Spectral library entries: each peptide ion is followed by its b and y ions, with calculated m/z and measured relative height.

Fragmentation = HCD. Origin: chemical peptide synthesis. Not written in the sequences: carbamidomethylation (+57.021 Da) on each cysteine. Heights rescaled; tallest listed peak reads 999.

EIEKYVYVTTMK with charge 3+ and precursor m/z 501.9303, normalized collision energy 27
```text
(147.113, 120) y1,
(240.628, 30) y4++,
(243.134, 50) b2,
(278.153, 130) y2,
(290.162, 50) y5++,
(371.694, 120) y6++,
(379.201, 190) y3,
(463.237, 20) b7++,
(480.249, 999) y4,
(500.271, 10) b4,
(566.807, 70) y9++,
(579.317, 789) y5,
(631.328, 110) y10++,
(687.870, 30) y11++,
(742.380, 799) y6,
(762.403, 100) b6,
(841.449, 60) y7,
(925.467, 50) b7,
(1004.512, 60) y8
```

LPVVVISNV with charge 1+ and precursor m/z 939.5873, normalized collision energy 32
```text
(211.144, 150) b2,
(232.129, 40) y2,
(310.213, 380) b3,
(319.161, 50) y3,
(409.281, 749) b4,
(432.245, 30) y4,
(508.349, 999) b5,
(531.314, 20) y5,
(621.433, 200) b6,
(708.465, 60) b7,
(822.508, 10) b8,
(826.503, 10) y8
```

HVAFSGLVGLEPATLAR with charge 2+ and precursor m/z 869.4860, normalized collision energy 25
```text
(175.119, 20) y1,
(237.135, 270) b2,
(308.172, 50) b3,
(455.240, 60) b4,
(542.272, 40) b5,
(599.294, 20) b6,
(628.378, 100) y6,
(712.378, 80) b7,
(757.420, 50) y7,
(811.446, 140) b8,
(868.468, 20) b9,
(870.504, 999) y8,
(927.526, 190) y9,
(981.552, 20) b10,
(1026.594, 90) y10,
(1110.594, 50) b11,
(1139.678, 20) y11,
(1196.700, 60) y12,
(1283.732, 50) y13,
(1430.800, 50) y14,
(1501.837, 190) y15,
(1600.906, 20) y16
```

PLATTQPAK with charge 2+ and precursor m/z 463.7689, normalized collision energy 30
```text
(147.113, 320) y1,
(211.144, 280) b2,
(218.150, 50) y2,
(282.181, 100) b3,
(315.203, 999) y3,
(383.229, 150) b4,
(443.261, 70) y4,
(484.277, 30) b5,
(544.309, 569) y5,
(612.335, 170) b6,
(780.425, 40) b8
```

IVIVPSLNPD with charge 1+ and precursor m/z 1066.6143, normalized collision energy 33
```text
(213.160, 749) b2,
(231.098, 370) y2,
(326.244, 999) b3,
(345.140, 190) y3,
(425.312, 260) b4,
(609.397, 50) b6,
(642.309, 919) y6,
(741.378, 120) y7,
(836.524, 50) b8
```

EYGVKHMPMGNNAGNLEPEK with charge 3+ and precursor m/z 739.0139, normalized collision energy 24
```text
(147.113, 87) y1,
(293.113, 87) b2,
(373.208, 999) y3,
(502.251, 87) y4,
(615.335, 43) y5,
(622.781, 87) b11++,
(679.803, 261) b12++,
(685.822, 695) y13++,
(715.321, 348) b13++,
(729.378, 87) y6,
(743.832, 87) b14++,
(751.342, 217) y14++,
(786.399, 825) y7,
(800.853, 87) b15++,
(819.872, 87) y15++,
(845.397, 348) b7,
(857.436, 348) y8,
(883.919, 174) y16++,
(921.917, 434) b17++,
(961.964, 304) y18++,
(971.479, 174) y9,
(1034.964, 87) b19++,
(1085.522, 87) y10,
(1142.544, 261) y11,
(1370.637, 87) y13
```

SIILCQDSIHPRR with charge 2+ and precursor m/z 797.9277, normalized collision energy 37
```text
(175.119, 739) y1,
(201.123, 999) b2,
(314.207, 500) b3,
(383.228, 300) y6++,
(428.273, 170) y3,
(697.870, 170) y11++,
(765.448, 450) y6,
(1168.564, 140) y9,
(1264.635, 210) b11,
(1281.648, 140) y10
```

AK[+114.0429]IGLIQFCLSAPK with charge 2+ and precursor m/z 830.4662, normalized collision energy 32
```text
(147.113, 70) y1,
(244.166, 330) y2,
(314.182, 380) b2,
(315.203, 90) y3,
(402.235, 150) y4,
(427.266, 380) b3,
(484.288, 80) b4,
(515.319, 90) y5,
(597.372, 160) b5,
(675.349, 210) y6,
(710.456, 100) b6,
(794.948, 30) y13++,
(822.418, 250) y7,
(838.515, 50) b7,
(950.476, 480) y8,
(1063.560, 450) y9,
(1145.614, 30) b9,
(1176.645, 130) y10,
(1233.666, 999) y11,
(1345.730, 20) b11,
(1346.750, 689) y12,
(1416.767, 30) b12
```